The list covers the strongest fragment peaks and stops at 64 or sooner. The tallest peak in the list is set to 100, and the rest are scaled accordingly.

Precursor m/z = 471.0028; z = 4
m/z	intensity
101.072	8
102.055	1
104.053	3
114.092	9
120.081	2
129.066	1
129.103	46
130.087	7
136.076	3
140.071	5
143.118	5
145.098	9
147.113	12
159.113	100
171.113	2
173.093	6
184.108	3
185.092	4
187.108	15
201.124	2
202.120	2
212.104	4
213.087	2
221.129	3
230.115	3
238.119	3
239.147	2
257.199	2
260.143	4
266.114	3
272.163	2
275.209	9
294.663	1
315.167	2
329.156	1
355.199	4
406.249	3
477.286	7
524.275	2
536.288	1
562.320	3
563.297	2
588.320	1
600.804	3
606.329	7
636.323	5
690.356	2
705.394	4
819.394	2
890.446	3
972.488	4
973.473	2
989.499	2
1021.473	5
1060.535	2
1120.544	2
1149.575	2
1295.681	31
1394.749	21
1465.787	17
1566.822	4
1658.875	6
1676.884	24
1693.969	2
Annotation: {"immonium Q": 101.072, "immonium E": 102.055, "immonium M": 104.053, "y1-H2O": 129.103, "y1-NH3": 130.087, "immonium Y": 136.076, "internal AV-CO": 143.118, "internal TA-CO": 145.098, "y1": 147.113, "a2": 159.113, "internal AV": 171.113, "internal TA": 173.093, "b2": 187.108, "internal QT-CO": 202.120, "internal QT-H2O": 212.104, "internal QT": 230.115, "y4(2+)": 239.147, "y2-H2O": 257.199, "internal MK": 260.143, "internal TAV": 272.163, "y2": 275.209, "y5-H2O(2+)": 294.663, "b3": 315.167, "internal GDR": 329.156, "y3": 406.249, "y4": 477.286, "y9(2+)": 562.320, "y5-H2O": 588.320, "y5": 606.329, "y6": 705.394, "y11": 1295.681, "y12": 1394.749, "y13": 1465.787, "y14": 1566.822, "y15-H2O": 1676.884}
Possible sequences:
1. SVQTAVGDRYVVEAMKK, probability 0.99
Modified residues: none
Chemical formula: C81H137N23O26S
Intensity explained: 81%
Observed mass: 1879.982 Da

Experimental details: Taxon: Bacillus subtilis subsp. subtilis str. 168. Sample conditions: strain: 168. Digestion was done with trypsin. MS used: Q Exactive.